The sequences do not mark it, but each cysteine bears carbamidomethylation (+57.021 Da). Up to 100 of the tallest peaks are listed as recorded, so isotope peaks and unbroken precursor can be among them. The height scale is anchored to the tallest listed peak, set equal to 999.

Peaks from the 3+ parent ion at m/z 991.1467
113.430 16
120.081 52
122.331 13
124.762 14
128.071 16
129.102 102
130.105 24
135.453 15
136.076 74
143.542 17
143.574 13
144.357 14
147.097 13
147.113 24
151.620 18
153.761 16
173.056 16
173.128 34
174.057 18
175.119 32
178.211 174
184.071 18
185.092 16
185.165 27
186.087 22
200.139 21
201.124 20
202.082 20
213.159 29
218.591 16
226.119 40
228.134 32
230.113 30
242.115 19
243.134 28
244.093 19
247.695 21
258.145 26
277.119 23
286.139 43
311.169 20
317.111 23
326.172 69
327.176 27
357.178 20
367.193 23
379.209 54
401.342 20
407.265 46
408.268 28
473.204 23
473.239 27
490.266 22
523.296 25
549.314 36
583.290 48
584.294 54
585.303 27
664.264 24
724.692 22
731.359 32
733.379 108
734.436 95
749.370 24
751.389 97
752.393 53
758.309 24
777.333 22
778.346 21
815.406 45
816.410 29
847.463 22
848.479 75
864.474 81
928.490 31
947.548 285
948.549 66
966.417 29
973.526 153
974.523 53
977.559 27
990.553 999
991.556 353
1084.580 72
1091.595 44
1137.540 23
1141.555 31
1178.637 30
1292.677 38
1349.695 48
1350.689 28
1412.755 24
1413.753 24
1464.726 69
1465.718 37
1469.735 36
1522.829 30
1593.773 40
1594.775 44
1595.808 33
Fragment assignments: no ion series assigned
Putative peptide: no peptide assigned
Precursor neutral mass: 2970.418 Da

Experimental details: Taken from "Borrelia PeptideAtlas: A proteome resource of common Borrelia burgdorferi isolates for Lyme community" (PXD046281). The sample analysed here came from Borreliella burgdorferi. Sample conditions: run type: fraction series; strain: B31-5A4; extract: total proteome, high pH reversed-phase fractionation; fraction: fraction 8.